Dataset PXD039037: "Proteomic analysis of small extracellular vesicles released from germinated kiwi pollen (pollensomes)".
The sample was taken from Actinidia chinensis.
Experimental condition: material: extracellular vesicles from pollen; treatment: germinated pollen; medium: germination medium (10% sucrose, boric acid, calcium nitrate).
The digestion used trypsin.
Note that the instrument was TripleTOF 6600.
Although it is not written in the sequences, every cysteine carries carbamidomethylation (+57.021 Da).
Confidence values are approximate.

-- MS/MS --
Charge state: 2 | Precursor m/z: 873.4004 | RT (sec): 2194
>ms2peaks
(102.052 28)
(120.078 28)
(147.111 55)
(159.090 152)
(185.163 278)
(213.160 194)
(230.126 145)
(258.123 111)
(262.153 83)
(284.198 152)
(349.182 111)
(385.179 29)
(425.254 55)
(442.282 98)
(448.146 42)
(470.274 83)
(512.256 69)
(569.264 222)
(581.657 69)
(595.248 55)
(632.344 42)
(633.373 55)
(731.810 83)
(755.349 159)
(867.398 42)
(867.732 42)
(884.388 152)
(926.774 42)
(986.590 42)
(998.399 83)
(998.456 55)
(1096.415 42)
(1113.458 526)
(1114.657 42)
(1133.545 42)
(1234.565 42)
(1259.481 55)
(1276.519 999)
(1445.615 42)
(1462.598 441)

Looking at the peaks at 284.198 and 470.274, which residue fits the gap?
Observed 186.076, residue mass 186.079, matched to tryptophan (W).

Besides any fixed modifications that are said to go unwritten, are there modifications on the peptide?
The answer is no.

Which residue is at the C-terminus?
That is arginine (R).

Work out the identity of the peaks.
- y10, 1276.519
- y9, 1113.458
- y11, 1462.598
- a2, 185.163
- y5, 569.264
- b2, 213.160
- y6, 755.349
- immonium W, 159.090
- b3, 284.198
- y7, 884.388
- internal AW, 258.123
- y3, 349.182
- a4, 442.282
- y2, 262.153
- b4, 470.274
- y11^2, 731.810
- y4, 512.256
- y10-NH3, 1259.481
- y9-NH3, 1096.415
- b10, 1234.565

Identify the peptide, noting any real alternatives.
LVAWYDNEWGYSSR, confident, 99%

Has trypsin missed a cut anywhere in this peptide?
Zero.